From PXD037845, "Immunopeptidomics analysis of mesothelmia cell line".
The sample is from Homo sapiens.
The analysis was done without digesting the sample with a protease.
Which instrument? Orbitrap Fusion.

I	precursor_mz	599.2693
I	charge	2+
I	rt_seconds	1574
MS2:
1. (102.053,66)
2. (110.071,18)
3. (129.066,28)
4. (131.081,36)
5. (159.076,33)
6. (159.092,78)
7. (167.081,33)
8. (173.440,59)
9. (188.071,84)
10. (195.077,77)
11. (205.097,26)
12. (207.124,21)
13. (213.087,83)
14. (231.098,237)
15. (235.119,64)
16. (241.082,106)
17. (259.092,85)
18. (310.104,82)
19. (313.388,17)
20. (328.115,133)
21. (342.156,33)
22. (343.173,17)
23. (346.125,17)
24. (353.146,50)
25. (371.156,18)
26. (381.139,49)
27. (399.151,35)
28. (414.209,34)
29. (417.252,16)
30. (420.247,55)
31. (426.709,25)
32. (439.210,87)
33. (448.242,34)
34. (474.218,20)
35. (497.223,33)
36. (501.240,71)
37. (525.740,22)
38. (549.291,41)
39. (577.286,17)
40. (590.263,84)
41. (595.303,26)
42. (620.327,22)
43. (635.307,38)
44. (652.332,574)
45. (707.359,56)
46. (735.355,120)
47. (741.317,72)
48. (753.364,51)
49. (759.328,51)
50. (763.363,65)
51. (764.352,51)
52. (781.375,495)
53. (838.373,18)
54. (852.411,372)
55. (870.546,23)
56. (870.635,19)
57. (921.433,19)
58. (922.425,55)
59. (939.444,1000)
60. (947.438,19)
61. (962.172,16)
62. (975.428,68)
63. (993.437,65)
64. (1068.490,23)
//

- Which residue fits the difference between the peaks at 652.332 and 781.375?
  The gap equals 129.043 and corresponds to glutamate (E), which has a residue mass of 129.043.

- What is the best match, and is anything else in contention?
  {"EESAEGRPHW": 0.99}

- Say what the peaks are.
  - y1, 205.097
- y2, 342.156
- y3, 439.210
- y5, 652.332
- y6, 781.375
- y7, 852.411
- y7^2, 426.709
- y8, 939.444
- y9, 1068.490
- b2, 259.092
- b3, 346.125
- b7, 759.328
- b9, 993.437
- b9^2, 497.223
- y5-NH3, 635.307
- y6-H2O, 763.363
- y6-NH3, 764.352
- y8-H2O, 921.433
- y8-NH3, 922.425
- y9-H2O^2, 525.740
- b2-H2O, 241.082
- b3-H2O, 328.115
- b4-H2O, 399.151
- b7-H2O, 741.317
- b8-H2O, 838.373
- b9-H2O, 975.428
- a1, 102.053
- a2, 231.098
- precursor-H2O^2, 590.263
- internal-SA-CO, 131.081
- internal-SA, 159.076
- internal-PH-CO, 207.124
- internal-PH, 235.119
- internal-EGR, 343.173
- internal-AEGR, 414.209
- internal-GRPH, 448.242
- immonium H, 110.071
- immonium W, 159.092

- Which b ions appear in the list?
  b2, b3, b7 and b9.

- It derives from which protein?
  Interferon regulatory factor 2 (IRF2, P14316), residues 243 to 252.